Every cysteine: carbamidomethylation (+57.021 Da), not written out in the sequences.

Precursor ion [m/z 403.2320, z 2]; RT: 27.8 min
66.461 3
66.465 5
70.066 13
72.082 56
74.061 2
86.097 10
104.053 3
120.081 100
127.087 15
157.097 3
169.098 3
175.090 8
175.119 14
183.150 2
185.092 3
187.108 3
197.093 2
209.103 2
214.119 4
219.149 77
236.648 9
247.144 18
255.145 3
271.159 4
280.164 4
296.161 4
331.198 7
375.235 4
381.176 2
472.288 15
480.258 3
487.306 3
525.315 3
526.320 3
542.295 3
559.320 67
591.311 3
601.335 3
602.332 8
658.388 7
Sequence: FVSPTVR (confidence 98%)
Calculated mass: 804.4494 Da | Precursor error: +0.1 ppm | Explained intensity: 81% | Cleavages seen: 5 of 6 | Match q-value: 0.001 | Protein: Phosphopantetheine adenylyltransferase (coaD, A1BAJ6) | Residues: 149-155 | Measured neutral mass: 804.449 Da | Order taken from the database: T5-V6
Interpreted peaks: 175.12 (y1) | 375.24 (y3) | 472.29 (y4) | 236.65 (y4^2) | 559.32 (y5) | 280.16 (y5^2) | 658.39 (y6) | 247.14 (b2) | 542.30 (y5-NH3) | 271.16 (y5-H2O^2) | 219.15 (a2) | 157.10 (int SP-CO) | 169.10 (int VS-H2O) | 185.09 (int SP) | 187.11 (int VS) | 70.07 (imm(P)) | 72.08 (imm(V)) | 74.06 (imm(T)) | 120.08 (imm(F))

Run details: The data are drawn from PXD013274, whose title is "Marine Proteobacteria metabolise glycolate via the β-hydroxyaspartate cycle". This sample is of Paracoccus denitrificans PD1222 origin. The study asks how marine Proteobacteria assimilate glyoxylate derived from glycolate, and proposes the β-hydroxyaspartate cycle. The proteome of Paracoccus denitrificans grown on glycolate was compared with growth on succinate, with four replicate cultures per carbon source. The sample: strain: PD1222; material: cells; time: mid-exponential phase; extract: SDS lysate, tryptic peptides (SP3). Peptides were produced with trypsin as the protease. Which instrument? Q Exactive.